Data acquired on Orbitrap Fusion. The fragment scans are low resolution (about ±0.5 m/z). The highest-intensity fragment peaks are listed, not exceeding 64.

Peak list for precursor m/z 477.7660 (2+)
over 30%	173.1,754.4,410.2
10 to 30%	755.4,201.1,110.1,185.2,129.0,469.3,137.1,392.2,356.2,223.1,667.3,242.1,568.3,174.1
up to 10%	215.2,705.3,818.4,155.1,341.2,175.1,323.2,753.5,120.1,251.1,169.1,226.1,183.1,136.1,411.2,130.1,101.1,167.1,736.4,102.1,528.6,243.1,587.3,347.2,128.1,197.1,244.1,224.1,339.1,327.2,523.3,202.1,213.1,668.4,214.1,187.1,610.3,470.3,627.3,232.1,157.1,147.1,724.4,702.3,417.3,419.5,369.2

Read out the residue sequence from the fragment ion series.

Precursor m/z = 477.7660, charge = 2+, neutral mass = 953.517 Da.

y ions in order from the C-terminus, measured from water plus a proton (19.018):
y? 185.2: +166.2 = a gap (residues unknown)
y? 242.1: +56.9 = G
y? 410.2: +168.1 = a gap (could be A + P, in either order)
y? 523.3: +113.1 = L/I
y? 610.3: +87.0 = S
y? 667.3: +57.0 = G
y? 754.4: +87.1 = S
MH+ exceeds the last y ion by 200.1, corresponding to a gap (could be A + E, or L/I + S, or T + V, in either order)

Partial sequence: [200.1]SGSL[168.1]G[166.2]. I and L are not distinguished.

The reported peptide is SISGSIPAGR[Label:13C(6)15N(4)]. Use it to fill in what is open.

Gap 200.1 -> SI (200.116)
Gap 168.1 -> PA (168.090)
Gap 166.2 -> R[Label:13C(6)15N(4)] (166.109)
The whole peptide comes to 953.517 Da, against 953.517 measured.

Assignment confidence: 99%
Explained peaks:
a2 173.1
y8 754.4
y4 410.2
y8+i 755.4
b2 201.1
y1 185.2
y4-H2O 392.2
y7 667.3
y2 242.1
b2-H2O 183.1
y4+i 411.2
y1-H2O 167.1
y8-H2O 736.4
b4-H2O 327.2
y5 523.3
y7+i 668.4
y6 610.3